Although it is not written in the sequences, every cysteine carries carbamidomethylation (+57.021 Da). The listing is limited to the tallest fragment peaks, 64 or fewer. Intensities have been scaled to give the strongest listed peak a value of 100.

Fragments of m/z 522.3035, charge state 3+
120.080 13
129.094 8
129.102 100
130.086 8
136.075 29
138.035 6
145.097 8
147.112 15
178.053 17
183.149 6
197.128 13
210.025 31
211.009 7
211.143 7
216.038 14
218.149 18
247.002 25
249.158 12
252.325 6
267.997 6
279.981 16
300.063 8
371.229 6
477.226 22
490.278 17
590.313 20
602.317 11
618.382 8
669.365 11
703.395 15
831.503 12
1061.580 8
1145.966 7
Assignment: VKYLTEKLLGSDAK, very high
Chemical formula: C71H121N17O22 | Backbone bonds with an ion: 7 of 13 | Neutral mass: 1563.889 Da
Matched peaks: 129.102: y1-H2O, 130.086: y1-NH3, 136.075: immonium Y, 147.112: y1, 211.143: b2-NH3, 218.149: y2, 371.229: int EKL, 477.226: y5, 590.313: y6, 669.365: y12 2+, 703.395: y7, 1061.580: y10

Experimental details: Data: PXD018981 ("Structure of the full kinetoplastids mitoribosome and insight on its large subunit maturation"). Species in the dataset: Leishmania tarentolae and Trypanosoma cruzi cruzi. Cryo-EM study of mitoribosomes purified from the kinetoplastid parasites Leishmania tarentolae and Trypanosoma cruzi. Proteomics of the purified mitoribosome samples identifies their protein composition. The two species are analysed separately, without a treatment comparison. Enzyme: trypsin. Mass spectrometer: Q Exactive.